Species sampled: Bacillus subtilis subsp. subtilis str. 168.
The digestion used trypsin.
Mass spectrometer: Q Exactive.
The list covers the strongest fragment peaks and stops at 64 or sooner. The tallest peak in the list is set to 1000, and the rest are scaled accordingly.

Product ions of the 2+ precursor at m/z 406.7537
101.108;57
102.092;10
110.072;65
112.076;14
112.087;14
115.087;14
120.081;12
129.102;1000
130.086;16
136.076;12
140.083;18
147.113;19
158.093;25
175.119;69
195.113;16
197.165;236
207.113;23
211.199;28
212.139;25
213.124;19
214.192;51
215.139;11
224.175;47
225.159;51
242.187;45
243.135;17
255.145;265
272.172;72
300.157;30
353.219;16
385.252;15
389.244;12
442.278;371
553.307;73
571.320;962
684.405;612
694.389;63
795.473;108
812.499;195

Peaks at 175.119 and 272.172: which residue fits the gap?
The separation is 97.053, consistent with proline (P) at residue mass 97.053.

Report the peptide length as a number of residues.
The peptide is 7 residues long.

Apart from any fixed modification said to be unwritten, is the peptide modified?
None to report.

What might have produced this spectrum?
{"KIEGLPR": "99%"}

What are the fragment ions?
a1 (101.108), imm(R-NH3) (112.087), y1-NH3 (158.093), y1 (175.119), a2 (214.192), int(IE-CO) (215.139), b2-H2O (224.175), b2-NH3 (225.159), b2 (242.187), int(IE) (243.135), y2-NH3 (255.145), y2 (272.172), int(IEG) (300.157), b3-H2O (353.219), y3 (385.252), y4 (442.278), y5-H2O (553.307), y5 (571.320), y6 (684.405), precursor (812.499)

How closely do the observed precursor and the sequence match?
That is an error of +1.5 ppm, since the calculated m/z is 406.7531.

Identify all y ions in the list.
y1, y2, y3, y4, y5 and y6.